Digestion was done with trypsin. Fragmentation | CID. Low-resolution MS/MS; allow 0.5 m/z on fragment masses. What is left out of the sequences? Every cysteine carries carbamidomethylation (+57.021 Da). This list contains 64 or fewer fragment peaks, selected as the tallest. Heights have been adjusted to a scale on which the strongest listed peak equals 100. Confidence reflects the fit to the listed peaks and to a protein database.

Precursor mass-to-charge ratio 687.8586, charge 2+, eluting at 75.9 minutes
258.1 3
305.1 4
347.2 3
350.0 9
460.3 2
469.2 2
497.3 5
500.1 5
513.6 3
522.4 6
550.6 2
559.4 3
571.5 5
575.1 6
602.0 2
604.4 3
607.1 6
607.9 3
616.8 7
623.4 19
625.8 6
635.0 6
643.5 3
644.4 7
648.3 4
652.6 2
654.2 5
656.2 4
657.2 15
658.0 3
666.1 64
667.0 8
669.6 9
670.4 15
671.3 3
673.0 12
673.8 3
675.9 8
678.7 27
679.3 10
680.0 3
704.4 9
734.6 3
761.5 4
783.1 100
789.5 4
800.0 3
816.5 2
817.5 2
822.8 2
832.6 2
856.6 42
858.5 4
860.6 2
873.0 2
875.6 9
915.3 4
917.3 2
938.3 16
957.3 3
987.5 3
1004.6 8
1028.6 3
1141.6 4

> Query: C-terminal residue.
It is lysine (K).

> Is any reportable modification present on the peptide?
Yes, as follows: carbamylation on K6.

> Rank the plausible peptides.
1) AADLEK(carb)EDLLSK [0.90]

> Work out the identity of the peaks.
258.1  b3
347.2  y3
460.3  y4
500.1  b5
678.7  p-H2O^2
704.4  y6
858.5  y7-NH3
875.6  y7
915.3  b8
987.5  y8-NH3
1004.6  y8
1028.6  b9
1141.6  b10

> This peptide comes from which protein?
ATP-dependent Clp protease ATP-binding subunit ClpX (clpX, P50866), residues 272 to 283.

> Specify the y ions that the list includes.
y3, y4, y6, y7 and y8.